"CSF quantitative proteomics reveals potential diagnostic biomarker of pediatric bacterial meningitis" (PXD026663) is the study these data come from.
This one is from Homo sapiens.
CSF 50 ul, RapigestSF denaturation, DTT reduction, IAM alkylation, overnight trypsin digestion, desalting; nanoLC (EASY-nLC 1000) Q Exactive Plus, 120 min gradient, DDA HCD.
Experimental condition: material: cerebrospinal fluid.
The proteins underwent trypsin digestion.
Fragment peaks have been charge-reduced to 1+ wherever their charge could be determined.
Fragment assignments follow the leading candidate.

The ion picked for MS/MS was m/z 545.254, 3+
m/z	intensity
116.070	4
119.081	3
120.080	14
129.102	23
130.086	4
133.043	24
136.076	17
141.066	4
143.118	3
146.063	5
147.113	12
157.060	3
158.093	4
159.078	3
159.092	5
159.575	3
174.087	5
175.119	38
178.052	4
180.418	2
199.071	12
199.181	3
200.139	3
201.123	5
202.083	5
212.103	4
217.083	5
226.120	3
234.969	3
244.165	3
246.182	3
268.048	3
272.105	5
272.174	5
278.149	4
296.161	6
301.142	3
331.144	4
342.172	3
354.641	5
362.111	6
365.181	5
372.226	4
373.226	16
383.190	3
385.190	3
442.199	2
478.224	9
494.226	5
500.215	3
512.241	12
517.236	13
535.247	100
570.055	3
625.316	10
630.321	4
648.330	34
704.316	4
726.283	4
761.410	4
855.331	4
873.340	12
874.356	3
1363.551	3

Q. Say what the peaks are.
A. 175.119 y1 +R, 478.224 y4 +TSD, 535.247 y5 +G, 648.330 y6 +L, 761.410 y7 +L, 202.083 b2 +NS, 362.111 b3 +C(cam), 873.340 b8, 158.093 y1-NH3, 517.236 y5-H2O, 630.321 y6-H2O, 726.283 b7-H2O, 855.331 b8-H2O, 174.087 a2, 141.066 internal GT-H2O, 159.078 internal GT, 199.071 internal SE-H2O, 217.083 internal SE, 278.149 internal PPT-H2O, 296.161 internal PPT, 383.190 internal PPTS, 625.316 internal PPTSEL, 133.043 imm C(cam)

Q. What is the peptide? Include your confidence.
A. NSC(cam)PPTSELLGTSDR 0.99

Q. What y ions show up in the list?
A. y1, y4, y5, y6 and y7.